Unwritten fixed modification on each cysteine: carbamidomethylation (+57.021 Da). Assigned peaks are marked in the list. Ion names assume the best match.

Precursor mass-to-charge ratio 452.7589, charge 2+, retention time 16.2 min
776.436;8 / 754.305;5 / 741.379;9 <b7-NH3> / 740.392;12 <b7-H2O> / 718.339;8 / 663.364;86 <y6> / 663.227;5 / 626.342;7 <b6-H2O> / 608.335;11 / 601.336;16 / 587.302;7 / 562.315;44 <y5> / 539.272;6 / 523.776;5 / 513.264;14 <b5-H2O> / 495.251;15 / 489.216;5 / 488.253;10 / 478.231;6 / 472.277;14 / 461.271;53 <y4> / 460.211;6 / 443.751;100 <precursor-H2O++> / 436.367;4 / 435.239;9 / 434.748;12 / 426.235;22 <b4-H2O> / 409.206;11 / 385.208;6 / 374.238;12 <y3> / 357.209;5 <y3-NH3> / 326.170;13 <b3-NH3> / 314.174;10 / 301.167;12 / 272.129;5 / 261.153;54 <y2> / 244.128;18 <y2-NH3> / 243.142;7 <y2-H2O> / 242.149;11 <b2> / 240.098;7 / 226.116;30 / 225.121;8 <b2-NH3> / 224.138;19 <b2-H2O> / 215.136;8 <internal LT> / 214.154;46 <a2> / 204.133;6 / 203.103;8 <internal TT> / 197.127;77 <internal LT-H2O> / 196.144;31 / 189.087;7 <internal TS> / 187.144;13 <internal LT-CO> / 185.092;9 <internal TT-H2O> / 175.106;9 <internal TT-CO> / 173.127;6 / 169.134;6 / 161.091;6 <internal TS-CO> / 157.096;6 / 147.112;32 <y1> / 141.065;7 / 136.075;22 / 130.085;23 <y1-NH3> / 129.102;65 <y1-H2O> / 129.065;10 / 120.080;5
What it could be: {"QLTTSINK": "99%"}
Modifications: none; Chemical formula: C38H69N11O14; Calculated mass: 903.5025 Da; Mass error: +0.8 ppm; Backbone bonds with an ion: 6 of 7; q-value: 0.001; Protein match: Protein kinase domain-containing protein (hpo-11, G5ED17); Position in protein: 548-555; Species: Caenorhabditis elegans; Residues whose order the peaks leave open: Q1-L2

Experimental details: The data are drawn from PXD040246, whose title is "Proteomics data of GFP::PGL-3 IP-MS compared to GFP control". The sample was sourced from Caenorhabditis elegans. Sample conditions: material: embryos; treatment: heat stress (26 °C); extract: GFP-Trap immunoprecipitation. Digest: trypsin. Acquired on Orbitrap Exploris 480 with HCD.